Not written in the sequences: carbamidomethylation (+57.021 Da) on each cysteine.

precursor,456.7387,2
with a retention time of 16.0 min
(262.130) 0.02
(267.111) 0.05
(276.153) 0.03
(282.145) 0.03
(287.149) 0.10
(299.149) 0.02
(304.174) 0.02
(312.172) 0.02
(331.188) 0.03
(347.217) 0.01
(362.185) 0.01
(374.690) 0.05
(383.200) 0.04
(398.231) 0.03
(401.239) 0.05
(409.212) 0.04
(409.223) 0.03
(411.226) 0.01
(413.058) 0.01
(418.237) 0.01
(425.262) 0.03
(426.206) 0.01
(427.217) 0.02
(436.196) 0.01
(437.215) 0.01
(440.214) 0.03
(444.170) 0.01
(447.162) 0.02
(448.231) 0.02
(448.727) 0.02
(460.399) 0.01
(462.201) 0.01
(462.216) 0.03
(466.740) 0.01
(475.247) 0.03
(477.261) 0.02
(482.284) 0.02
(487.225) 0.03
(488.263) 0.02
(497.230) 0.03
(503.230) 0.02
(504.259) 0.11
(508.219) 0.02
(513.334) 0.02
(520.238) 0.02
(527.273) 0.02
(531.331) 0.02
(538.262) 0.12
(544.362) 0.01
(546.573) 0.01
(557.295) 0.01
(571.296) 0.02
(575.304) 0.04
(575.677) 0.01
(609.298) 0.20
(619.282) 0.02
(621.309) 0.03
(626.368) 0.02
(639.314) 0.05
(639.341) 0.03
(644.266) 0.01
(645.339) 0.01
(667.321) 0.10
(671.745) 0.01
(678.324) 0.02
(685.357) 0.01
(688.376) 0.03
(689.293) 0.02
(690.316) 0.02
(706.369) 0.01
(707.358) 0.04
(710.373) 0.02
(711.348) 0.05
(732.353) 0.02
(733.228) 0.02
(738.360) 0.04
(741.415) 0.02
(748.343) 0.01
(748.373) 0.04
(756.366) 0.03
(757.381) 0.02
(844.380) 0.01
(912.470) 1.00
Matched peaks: 287.149 = b2-17 | 304.174 = b2 | 347.217 = a3 | 374.690 = y6-17^2 | 383.200 = y6^2 | 409.223 = y3 | 448.231 = precursor-17^2 | 487.225 = b4-17 | 504.259 = b4 | 538.262 = y4 | 609.298 = y5 | 667.321 = b5 | 738.360 = b6 | 748.373 = y6-17 | 912.470 = precursor
ID: FRAEYAR
Estimated confidence: 99%
Could also be: none close
Calculated monoisotopic mass: 911.4613 Da | Error: +1.6 ppm | Protein: Potassium binding protein Kbp (CCNA_02779, A0A0H3C9Z0) | Protein positions: 143-149 | Taxon: Caulobacter vibrioides | Order not shown by the fragments: none

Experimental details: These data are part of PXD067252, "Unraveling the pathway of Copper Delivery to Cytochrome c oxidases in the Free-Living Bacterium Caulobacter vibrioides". Sample origin: Caulobacter vibrioides NA1000. Experimental condition: strain: NA1000; material: whole cells. The enzyme used for digestion was trypsin. Mass spectrometer: timsTOF Pro.